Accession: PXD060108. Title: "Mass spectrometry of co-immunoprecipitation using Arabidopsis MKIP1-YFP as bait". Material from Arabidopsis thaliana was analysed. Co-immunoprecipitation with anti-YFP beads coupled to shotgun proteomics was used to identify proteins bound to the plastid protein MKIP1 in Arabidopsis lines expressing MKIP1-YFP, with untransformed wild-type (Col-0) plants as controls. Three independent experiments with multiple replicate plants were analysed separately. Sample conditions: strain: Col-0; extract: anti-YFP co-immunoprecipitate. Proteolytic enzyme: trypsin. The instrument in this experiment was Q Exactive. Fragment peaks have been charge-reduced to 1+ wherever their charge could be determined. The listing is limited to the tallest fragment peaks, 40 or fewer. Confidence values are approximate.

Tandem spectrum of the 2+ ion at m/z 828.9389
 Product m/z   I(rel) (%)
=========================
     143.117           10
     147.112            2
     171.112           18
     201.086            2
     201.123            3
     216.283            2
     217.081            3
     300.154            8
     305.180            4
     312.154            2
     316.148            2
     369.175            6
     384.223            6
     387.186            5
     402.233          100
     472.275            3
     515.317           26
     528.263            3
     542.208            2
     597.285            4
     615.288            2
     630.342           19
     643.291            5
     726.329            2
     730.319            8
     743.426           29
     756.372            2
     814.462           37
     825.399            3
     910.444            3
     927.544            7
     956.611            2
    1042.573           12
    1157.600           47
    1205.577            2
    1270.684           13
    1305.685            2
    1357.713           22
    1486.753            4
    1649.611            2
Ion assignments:
147.112 y1
305.180 y3
402.233 y4
515.317 y5
630.342 y6
743.426 y7
814.462 y8
927.544 y9
1042.573 y10
1157.600 y11
1270.684 y12
1357.713 y13
1486.753 y14
171.112 b2
300.154 b3
387.186 b4
730.319 b7
201.123 y2-17
384.223 y4-18
369.175 b4-18
597.285 b6-18
825.399 b8-18
143.117 a2
201.086 int. AE
217.081 int. ES
316.148 int. SLD
Proposed sequence: VAESLDDLALDIPSAK 99%
Mods: none
Monoisotopic mass: 1655.8618 Da
Mass error: +0.9 ppm
Share of listed intensity explained: 92%
Cleavages seen: 13 of 15
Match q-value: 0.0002
Neutral mass: 1655.863 Da
Order taken from the database: V1-A2, S14-A15